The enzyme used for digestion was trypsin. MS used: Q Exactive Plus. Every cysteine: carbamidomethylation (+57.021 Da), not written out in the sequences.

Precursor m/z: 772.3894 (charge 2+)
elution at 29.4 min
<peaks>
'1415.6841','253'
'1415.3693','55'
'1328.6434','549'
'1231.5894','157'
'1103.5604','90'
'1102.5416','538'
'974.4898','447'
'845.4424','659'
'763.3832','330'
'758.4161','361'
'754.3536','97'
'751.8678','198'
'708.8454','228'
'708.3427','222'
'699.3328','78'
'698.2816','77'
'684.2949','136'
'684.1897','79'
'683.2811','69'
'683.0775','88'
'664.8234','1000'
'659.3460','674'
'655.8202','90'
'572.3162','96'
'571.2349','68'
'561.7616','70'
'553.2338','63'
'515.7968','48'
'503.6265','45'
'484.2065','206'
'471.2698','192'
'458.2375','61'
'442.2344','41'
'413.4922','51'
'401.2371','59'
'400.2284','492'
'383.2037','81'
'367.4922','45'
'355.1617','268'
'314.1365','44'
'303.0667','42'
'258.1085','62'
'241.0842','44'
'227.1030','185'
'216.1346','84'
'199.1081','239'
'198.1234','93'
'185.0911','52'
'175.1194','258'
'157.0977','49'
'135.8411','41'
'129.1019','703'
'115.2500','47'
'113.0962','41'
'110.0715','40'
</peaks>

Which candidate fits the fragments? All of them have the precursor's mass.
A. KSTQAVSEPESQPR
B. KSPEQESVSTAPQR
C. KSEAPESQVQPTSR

Select B (KSPEQESVSTAPQR).

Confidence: 0.99
Marked peaks:
157.0977  int SP-CO
175.1194  y1
185.0911  int SP
198.1234  b2-H2O
199.1081  b2-NH3
216.1346  b2
227.1030  int PE
258.1085  int EQ
314.1365  int SPE
355.1617  int PEQ
383.2037  y3-NH3
400.2284  y3
442.2344  b4
471.2698  y4
484.2065  int PEQE
571.2349  int PEQES
572.3162  y5
655.8202  y12-H2O++
659.3460  y6
664.8234  y12++
699.3328  b6
708.3427  y13++
708.8454  y13++ iso1
758.4161  y7
763.3832  p-H2O++
845.4424  y8
974.4898  y9
1102.5416  y10
1231.5894  y11
1328.6434  y12
1415.6841  y13